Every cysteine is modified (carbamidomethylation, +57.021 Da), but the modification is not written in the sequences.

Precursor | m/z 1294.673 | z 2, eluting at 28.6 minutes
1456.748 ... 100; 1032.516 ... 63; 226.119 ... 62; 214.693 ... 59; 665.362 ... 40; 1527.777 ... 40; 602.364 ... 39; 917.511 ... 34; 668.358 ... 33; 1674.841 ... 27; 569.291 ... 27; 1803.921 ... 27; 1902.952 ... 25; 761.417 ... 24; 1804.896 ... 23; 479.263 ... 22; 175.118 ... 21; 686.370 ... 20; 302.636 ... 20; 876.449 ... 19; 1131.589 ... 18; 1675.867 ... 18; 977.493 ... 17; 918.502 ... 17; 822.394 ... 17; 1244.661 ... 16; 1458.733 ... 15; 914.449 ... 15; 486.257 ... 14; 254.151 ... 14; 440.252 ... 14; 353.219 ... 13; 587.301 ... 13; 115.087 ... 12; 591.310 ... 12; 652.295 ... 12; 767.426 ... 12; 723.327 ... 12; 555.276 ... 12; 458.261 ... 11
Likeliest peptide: LGSEVTVVEFAPDIVPSMDGEIRK
Chance of being right: 0.90
Elemental formula: C114H186N28O38S
Monoisotopic mass: 2587.3204 Da
Explained intensity: 48%
Backbone bonds with an ion: 11 of 23
Peak labels: a(5) at 458.261, b(5) at 486.257, b(6)-18 at 569.291, b(6) at 587.301, y(5) at 602.364, b(7)-18 at 668.358, b(7) at 686.370, b(8)-18 at 767.426, y(9) at 1032.516, y(10) at 1131.589, y(11) at 1244.661, y(13) at 1456.748, y(14) at 1527.777, y(15) at 1674.841, y(16) at 1803.921, y(17) at 1902.952

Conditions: The specimen is from Brachypodium distachyon. Digestion: trypsin. Measured on Q Exactive HF (HCD).